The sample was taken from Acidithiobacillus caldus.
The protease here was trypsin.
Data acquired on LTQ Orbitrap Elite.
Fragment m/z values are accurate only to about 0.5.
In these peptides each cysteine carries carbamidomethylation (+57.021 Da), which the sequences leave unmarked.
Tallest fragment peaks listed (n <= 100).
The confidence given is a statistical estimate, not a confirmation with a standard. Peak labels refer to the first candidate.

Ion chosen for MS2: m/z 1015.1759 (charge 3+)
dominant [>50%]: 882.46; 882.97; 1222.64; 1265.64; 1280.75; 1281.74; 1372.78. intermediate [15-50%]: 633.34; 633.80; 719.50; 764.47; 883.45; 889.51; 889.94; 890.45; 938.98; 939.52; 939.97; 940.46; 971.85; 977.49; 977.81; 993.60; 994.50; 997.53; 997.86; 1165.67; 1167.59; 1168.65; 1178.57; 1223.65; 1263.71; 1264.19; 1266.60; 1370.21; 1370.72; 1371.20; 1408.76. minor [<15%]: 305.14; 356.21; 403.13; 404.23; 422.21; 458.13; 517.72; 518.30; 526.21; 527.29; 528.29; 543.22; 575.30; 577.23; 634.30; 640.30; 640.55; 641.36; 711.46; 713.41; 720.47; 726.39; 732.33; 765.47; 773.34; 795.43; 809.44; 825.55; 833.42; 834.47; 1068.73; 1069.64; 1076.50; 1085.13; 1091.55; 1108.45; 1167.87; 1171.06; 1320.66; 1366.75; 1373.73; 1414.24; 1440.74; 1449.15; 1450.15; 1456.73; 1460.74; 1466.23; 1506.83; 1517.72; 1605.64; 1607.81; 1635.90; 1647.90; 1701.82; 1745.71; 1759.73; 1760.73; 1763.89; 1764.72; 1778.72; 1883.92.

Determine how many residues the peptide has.
The peptide has 27 residues.

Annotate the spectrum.
y3 = 305.14, y4 = 404.23, y5 = 518.30, y7 = 764.47, y9 = 993.60, y10 = 1108.45, y11 = 1165.67, y12 = 1222.64, y13 = 1408.76, y16 = 1763.89, y16(2+) = 882.46, y17(2+) = 938.98, y26(3+) = 977.49, b5 = 640.30, b6 = 711.46, b6(2+) = 356.21, b7 = 825.55, b9 = 1068.73, b11 = 1280.75, b13 = 1506.83, b14 = 1635.90, b19(2+) = 1076.50, b23(2+) = 1320.66, b24(2+) = 1370.21, b26(2+) = 1449.15, y10-NH3 = 1091.55, y26-H2O(2+) = 1456.73, b14-H2O(2+) = 809.44, b22(2+) or b11-NH3 = 1263.71, y7 13C = 765.47, b9 13C = 1069.64, y12 13C = 1223.65, b11 13C = 1281.74, y16 13C = 1764.72

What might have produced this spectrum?
IRQELANQDVLPEEWGGDTQFVNVSAK
Match confidence: almost certain